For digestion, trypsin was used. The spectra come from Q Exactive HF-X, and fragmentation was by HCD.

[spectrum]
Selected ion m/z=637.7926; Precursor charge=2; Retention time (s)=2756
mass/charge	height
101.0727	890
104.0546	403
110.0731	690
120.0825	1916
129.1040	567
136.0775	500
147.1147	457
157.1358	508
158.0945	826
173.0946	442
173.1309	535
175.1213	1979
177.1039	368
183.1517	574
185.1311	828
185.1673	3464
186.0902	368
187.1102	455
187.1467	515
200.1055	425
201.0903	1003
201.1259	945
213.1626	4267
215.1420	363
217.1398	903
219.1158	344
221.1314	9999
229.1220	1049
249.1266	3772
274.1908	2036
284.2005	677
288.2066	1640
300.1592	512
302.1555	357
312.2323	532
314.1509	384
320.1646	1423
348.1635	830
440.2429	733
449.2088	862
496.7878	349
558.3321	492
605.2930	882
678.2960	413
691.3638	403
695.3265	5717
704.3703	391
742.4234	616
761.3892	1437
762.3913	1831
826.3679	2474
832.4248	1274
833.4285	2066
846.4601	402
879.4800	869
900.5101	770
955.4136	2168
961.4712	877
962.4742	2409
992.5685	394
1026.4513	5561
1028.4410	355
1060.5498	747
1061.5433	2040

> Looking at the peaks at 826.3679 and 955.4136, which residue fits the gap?
The residue mass of glutamate (E) is 129.0426, which matches the gap of 129.0457.

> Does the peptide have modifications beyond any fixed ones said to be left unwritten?
None to report.

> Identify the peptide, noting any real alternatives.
{"TFAEMPMYER": "90%"}

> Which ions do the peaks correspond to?
immonium M	104.05
immonium F	120.08
immonium Y	136.08
y1-NH3	158.09
internal AE-CO	173.09
y1	175.12
internal AE	201.09
internal FA	219.12
a2	221.13
b2	249.13
b3-H2O	302.16
b3	320.16
y5++	348.16
b4	449.21
y5-NH3	678.30
y5	695.33
y6	826.37
y7	955.41
y8	1026.45
Probably co-isolated: VLVEAGVSEDVR, 2+, precursor 636.85. Ions: b2 213.16, y2 274.19, b3 312.23, y5 605.29, y6 704.37, y7 761.39, y8 832.42, y9 961.47